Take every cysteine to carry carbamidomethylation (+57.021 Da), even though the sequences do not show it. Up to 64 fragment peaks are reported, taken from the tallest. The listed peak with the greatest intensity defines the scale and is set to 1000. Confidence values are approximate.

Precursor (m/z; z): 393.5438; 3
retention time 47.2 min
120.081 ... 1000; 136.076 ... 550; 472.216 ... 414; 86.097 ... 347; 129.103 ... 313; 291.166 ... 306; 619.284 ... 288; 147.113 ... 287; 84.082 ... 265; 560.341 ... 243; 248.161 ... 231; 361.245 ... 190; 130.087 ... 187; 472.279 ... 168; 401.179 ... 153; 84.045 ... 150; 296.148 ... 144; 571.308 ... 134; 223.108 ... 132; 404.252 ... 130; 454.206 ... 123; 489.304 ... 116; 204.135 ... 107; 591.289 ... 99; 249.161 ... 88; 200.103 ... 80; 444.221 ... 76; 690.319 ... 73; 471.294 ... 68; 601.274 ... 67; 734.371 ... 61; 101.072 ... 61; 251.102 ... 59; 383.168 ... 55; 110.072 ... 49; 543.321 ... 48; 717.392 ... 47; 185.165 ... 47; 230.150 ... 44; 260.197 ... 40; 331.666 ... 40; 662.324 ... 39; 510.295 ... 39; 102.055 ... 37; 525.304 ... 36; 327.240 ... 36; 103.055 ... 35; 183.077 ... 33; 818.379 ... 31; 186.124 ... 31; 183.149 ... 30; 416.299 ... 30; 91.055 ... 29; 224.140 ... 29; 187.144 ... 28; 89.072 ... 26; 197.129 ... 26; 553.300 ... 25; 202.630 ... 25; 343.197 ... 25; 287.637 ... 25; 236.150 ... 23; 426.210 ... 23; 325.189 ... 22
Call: ERDAFAQLTK (prob. 0.99)
Modifications: none | Formula: C51H83N15O17 | Calculated mass: 1177.6091 Da | Matched intensity: 68% | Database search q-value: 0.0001 | Neutral mass: 1177.610 Da
Interpreted peaks:
imm. E-H2O	84.045
imm. K-NH3	84.082
imm. L/I	86.097
imm. Q	101.072
a_1	102.055
imm. F	120.081
y_1-H2O	129.103
y_1-NH3	130.087
y_1	147.113
internal AQ	200.103
y_2-H2O	230.150
y_4-H2O 2+	236.150
y_2	248.161
internal QLT-H2O	325.189
internal QLT	343.197
y_3	361.245
b_3-H2O	383.168
b_3	401.179
a_4	444.221
b_4-H2O	454.206
y_4-H2O	471.294
b_4	472.216
y_4-NH3	472.279
y_4	489.304
y_5	560.341
a_5	591.289
b_5-H2O	601.274
b_5	619.284
a_6	662.324
b_6	690.319
b_7	818.379

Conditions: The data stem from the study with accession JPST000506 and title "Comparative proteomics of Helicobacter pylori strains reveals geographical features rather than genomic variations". Sample details: organism: Helicobacter pylori. Protease used: trypsin.